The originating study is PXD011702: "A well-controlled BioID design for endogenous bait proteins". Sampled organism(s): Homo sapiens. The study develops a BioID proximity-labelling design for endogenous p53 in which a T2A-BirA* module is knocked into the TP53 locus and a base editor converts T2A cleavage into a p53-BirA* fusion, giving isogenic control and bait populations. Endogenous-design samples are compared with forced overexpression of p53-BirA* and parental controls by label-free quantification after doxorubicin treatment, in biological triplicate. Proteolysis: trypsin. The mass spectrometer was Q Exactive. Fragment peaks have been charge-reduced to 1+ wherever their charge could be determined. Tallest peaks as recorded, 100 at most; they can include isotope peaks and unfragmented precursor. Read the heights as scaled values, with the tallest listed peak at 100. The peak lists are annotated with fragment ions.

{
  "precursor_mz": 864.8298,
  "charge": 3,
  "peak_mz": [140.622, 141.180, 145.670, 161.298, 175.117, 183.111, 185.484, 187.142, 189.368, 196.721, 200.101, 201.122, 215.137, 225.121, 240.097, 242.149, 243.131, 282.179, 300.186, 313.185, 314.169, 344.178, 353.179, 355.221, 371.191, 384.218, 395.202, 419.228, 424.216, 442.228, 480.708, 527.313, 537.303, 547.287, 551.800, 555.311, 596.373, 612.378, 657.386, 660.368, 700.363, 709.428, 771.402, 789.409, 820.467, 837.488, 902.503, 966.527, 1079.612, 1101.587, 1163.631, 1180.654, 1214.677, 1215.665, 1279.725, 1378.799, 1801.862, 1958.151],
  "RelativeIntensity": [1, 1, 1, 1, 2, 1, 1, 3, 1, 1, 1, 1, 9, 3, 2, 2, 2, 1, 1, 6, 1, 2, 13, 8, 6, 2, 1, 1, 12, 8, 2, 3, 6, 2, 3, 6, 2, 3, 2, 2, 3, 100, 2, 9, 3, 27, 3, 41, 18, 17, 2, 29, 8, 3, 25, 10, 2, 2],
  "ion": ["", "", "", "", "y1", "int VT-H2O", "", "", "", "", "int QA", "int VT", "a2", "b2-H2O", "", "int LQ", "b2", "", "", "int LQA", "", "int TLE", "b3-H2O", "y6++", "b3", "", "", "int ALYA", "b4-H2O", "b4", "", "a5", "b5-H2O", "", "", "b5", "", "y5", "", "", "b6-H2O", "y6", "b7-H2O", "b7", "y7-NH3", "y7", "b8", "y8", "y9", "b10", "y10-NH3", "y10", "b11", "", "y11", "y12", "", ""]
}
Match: ELQALYALQALVVTLEQPPNLLR
Assignment confidence: very strong, 99%
Modified residues: none | Elemental formula: C119H198N30O34 | Share of listed intensity explained: 91% | Cleavages seen: 16 of 22 | Protein's organism: Homo sapiens | Measured neutral mass: 2591.468 Da